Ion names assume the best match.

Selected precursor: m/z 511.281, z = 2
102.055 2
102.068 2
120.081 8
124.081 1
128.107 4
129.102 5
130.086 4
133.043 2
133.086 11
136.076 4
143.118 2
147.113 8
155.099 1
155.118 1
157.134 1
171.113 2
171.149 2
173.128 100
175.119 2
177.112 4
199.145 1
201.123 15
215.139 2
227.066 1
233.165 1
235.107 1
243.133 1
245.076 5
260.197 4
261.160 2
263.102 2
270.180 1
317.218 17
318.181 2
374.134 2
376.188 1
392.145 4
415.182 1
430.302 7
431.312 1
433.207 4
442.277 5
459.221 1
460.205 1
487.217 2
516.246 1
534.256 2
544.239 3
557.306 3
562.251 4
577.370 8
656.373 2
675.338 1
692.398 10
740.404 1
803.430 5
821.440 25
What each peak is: 173.128: a2, 821.440: y7, 317.218: y3, 201.123: b2, 692.398: y6, 577.370: y5, 147.113: y1, 120.081: Imm-F, 430.302: y4, 803.430: y7-H2O, 129.102: y1-H2O, 245.076: int(ED), 392.145: int(EDF), 260.197: y2, 433.207: int(DFLG), 130.086: y1-NH3, 318.181: int(FLG), 215.139: int(LE-CO), 263.102: int(DF), 143.118: int(LG-CO), 102.055: Imm-E, 374.134: int(EDF-H2O), 261.160: int(FL), 171.113: int(LG), 243.133: int(LE), 376.188: int(DFL), 233.165: int(FL-CO), 235.107: int(DF-CO), 227.066: int(ED-H2O)
Best candidate: SLEDFLGLK
Conf.: very strong, 99%
Calculated monoisotopic mass: 1020.5492 Da
Cleavages seen: 7 of 8
Stretches of unproven order: S1-L2

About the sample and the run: Enzyme used for proteolysis: trypsin. These are HCD spectra acquired on Q Exactive HF.